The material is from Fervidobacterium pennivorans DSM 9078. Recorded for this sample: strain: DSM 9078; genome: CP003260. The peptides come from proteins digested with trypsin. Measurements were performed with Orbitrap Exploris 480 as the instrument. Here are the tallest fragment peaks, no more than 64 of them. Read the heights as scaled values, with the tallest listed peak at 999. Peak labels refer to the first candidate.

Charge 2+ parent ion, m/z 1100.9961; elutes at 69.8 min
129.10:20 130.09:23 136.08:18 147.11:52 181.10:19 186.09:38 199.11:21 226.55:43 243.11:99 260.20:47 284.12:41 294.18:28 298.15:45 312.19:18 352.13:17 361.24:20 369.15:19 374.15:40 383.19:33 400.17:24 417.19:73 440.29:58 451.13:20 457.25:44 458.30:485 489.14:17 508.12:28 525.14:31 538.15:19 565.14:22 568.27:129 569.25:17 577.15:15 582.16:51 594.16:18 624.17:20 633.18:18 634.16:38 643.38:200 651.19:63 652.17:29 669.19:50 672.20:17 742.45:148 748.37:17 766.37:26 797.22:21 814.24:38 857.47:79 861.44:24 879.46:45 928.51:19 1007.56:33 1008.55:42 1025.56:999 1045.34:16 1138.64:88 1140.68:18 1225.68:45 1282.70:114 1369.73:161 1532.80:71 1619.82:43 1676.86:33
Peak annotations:
147.11 → y1 +K
260.20 → y2 +I
361.24 → y3 +T
458.30 → y4 +P
643.38 → y6 +GQ
742.45 → y7 +V
857.47 → y8 +D
928.51 → y9 +A
1025.56 → y10 +P
1138.64 → y11 +I
1225.68 → y12 +S
1282.70 → y13 +G
1369.73 → y14 +S
1532.80 → y15 +Y
1619.82 → y16 +S
1676.86 → y17 +G
186.09 → b2 +GQ
243.11 → b3 +G
374.15 → b4 +M
525.14 → b5 +C(triox)
582.16 → b6 +G
669.19 → b7 +S
129.10 → y1-H2O
130.09 → y1-NH3
440.29 → y4-H2O
1007.56 → y10-H2O
508.12 → b5-NH3
565.14 → b6-NH3
651.19 → b7-H2O
652.17 → b7-NH3
814.24 → b8-H2O
1045.34 → b11-H2O
181.10 → int PT-H2O
199.11 → int PT
284.12 → int PAD
294.18 → int PTI-H2O
312.19 → int PTI
383.19 → int PADV
136.08 → Imm-Y
Best candidate: GQGMC(triox)GSYSGSIPADVGQPTIK (90%)
Mods: trioxidation on C5
Error: +0.0 ppm
Cleavages seen: 19 of 21
From protein: Zn-dependent protease-like protein (Ferpe_1909, H9UEL5)
Protein's organism: Fervidobacterium pennivorans
Residues whose order the peaks leave open: G1-Q2, G17-Q18